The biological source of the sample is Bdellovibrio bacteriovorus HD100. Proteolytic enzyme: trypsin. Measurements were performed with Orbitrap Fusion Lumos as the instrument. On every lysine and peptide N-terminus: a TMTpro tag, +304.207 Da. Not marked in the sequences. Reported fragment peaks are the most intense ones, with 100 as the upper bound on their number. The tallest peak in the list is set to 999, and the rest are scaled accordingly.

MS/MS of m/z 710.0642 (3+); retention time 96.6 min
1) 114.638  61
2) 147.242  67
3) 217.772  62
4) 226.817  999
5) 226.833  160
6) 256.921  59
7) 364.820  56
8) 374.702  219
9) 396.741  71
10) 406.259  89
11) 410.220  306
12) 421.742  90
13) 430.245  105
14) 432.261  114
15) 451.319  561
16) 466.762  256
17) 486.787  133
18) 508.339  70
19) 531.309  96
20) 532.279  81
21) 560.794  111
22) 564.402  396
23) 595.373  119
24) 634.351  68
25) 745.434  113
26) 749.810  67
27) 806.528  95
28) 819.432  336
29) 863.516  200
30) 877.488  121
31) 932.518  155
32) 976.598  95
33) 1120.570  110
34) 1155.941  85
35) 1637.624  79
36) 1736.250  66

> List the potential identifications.
TPMNAIMGMAELLK
Certainty: high, 99%

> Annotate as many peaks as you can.
451.319 y1+ | 564.402 y2+ | 806.528 y4+ | 406.259 b1+ | 634.351 b3+ | 819.432 b5+ | 932.518 b6+ | 1120.570 b8+

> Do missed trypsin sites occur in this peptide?
Count: 0.